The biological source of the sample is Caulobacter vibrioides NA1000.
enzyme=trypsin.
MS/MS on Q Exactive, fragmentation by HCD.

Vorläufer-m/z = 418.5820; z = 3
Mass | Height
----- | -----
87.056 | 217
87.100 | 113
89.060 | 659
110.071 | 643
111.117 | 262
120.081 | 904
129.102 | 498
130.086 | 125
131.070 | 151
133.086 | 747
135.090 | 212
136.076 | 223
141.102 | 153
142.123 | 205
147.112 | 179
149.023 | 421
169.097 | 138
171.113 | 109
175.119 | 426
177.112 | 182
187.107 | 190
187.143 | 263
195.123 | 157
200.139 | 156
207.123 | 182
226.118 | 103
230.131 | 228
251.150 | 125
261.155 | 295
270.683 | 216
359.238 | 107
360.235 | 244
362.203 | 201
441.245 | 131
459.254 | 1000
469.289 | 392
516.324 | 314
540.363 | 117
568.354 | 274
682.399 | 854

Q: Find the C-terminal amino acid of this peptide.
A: Lysine, i.e. K.

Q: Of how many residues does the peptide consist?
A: Residue count: 12.

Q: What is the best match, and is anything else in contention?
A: ARIAGVNIPTNK - confident

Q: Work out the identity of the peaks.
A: y4 = 459.254; b7 = 682.399; y1-H2O = 129.102; b5 = 469.289; y2 = 261.155; b6 = 568.354; y4^2 = 230.131; immonium N = 87.056; y3 = 362.203; y1 = 147.112; y4-H2O = 441.245; y1-NH3 = 130.086; a6 = 540.363

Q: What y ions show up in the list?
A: y1, y2, y3 and y4.

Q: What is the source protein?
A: Small ribosomal subunit protein uS13 (rpsM, B8H4F6), residues 2 to 13.

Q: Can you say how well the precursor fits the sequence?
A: The calculated m/z equals 418.5823; accordingly, the error equals -0.8 ppm.

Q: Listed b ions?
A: b5, b6 and b7.